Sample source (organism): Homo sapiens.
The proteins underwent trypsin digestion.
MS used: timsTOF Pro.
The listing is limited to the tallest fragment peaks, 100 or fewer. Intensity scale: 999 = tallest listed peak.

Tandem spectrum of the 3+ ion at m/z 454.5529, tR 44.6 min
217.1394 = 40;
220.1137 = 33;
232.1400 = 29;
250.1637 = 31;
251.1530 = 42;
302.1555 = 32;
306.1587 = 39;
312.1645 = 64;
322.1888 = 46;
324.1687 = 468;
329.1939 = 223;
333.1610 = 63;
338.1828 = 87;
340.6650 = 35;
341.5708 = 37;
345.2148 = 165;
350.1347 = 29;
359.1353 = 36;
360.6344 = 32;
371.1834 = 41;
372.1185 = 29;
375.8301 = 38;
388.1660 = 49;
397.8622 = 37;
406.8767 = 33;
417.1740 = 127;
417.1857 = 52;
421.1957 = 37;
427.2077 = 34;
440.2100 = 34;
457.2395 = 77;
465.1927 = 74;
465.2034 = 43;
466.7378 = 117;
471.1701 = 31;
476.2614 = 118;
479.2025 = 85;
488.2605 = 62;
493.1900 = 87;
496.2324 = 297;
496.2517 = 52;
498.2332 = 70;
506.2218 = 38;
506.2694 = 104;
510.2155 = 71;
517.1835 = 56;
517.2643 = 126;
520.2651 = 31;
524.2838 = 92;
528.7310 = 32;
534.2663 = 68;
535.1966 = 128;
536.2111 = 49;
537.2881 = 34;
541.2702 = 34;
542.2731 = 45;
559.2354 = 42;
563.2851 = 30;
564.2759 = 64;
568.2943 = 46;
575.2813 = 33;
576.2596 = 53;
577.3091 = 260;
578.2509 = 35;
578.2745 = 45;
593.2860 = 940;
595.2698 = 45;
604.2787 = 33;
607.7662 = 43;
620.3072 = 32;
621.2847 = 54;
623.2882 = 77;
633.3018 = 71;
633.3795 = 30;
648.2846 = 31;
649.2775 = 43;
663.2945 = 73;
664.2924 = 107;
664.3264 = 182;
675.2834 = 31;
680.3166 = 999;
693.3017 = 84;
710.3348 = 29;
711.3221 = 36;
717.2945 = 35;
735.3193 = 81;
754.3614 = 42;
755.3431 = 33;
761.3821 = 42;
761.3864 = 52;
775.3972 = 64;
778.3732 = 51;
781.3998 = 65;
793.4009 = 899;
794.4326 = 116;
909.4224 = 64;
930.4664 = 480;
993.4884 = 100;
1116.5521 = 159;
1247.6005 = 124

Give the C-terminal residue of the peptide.
Arginine [R].

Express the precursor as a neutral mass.
M = (m/z − 1.00728) × 3 = 1360.637 Da.

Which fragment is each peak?
y2 +FR = 322.1888, y3 +C[Propionamide] = 496.2324, y4 +P = 593.2860, y5 +S = 680.3166, y5++ = 340.6650, y6 +L = 793.4009, y7 +H = 930.4664, y9 +SV = 1116.5521, y10 +M = 1247.6005, y3-NH3 = 479.2025, y4-NH3 = 576.2596, y5-NH3 = 663.2945, y6-H2O = 775.3972, b6-H2O = 664.3264, b6-NH3++ = 333.1610, int. SVH = 324.1687, int. HLS = 338.1828, int. SPC[Propionamide] = 359.1353

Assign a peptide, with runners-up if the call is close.
NMSVHLSPC[Propionamide]FR
ID confidence: 99%
Competing matches: n/a

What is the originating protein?
Small ribosomal subunit protein uS17 (RPS11, P62280), residues 108 to 118.

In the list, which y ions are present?
y2, y3, y4, y5, y6, y7, y9 and y10.

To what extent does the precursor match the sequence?
Calculated m/z: 454.5533; error: -0.8 ppm.